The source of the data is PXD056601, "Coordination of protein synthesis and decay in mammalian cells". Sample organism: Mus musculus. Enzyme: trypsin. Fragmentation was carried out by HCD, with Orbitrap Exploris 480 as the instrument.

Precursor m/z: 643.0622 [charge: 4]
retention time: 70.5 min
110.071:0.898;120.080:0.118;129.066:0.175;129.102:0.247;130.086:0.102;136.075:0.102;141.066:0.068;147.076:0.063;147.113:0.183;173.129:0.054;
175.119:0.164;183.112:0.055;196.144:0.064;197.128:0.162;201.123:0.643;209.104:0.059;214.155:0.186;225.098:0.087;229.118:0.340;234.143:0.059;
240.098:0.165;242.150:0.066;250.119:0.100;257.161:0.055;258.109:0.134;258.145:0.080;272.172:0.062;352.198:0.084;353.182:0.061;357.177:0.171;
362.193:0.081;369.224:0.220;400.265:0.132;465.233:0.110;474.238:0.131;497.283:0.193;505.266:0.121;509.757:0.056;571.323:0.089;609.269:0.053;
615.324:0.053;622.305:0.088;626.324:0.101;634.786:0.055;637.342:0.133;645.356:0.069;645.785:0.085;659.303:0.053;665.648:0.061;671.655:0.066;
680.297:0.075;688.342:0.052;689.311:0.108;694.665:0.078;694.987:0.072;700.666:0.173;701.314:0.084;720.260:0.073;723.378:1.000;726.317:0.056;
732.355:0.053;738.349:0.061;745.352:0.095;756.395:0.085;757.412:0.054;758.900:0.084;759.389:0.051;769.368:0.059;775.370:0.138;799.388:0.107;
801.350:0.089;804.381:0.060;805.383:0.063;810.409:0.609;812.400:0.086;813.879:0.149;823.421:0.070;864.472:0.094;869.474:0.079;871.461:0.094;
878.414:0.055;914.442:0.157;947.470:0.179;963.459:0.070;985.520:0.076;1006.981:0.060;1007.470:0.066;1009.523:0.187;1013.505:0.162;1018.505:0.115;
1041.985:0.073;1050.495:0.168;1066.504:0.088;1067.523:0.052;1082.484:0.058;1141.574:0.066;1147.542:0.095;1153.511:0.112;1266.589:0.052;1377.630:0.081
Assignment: VEQLSSGLEHDNLEAHSPEQPPR
ID confidence: very high
Mods: none
Calculated monoisotopic mass: 2568.2205 Da
Precursor error: -0.3 ppm
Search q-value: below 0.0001
Species: Mus musculus
Neutral mass: 2568.220 Da
Peak annotations:
175.119	y1
272.172	y2
369.224	y3
497.283	y4
626.324	y5
723.378	y6
362.193	y6(2+)
810.409	y7
947.470	y8
474.238	y8(2+)
1018.505	y9
509.757	y9(2+)
1147.542	y10
745.352	y13(2+)
813.879	y14(2+)
878.414	y15(2+)
963.459	y17(2+)
1006.981	y18(2+)
671.655	y18(3+)
1050.495	y19(2+)
700.666	y19(3+)
229.118	b2
357.177	b3
352.198	y3-NH3
465.233	y8-H2O(2+)
622.305	y11-NH3(2+)
1041.985	y19-NH3(2+)
201.123	a2
209.104	int AH
214.155	int QL-CO
225.098	int HS
240.098	int EQ-H2O
242.150	int QL
258.109	int EQ
258.145	int SGL
110.071	imm H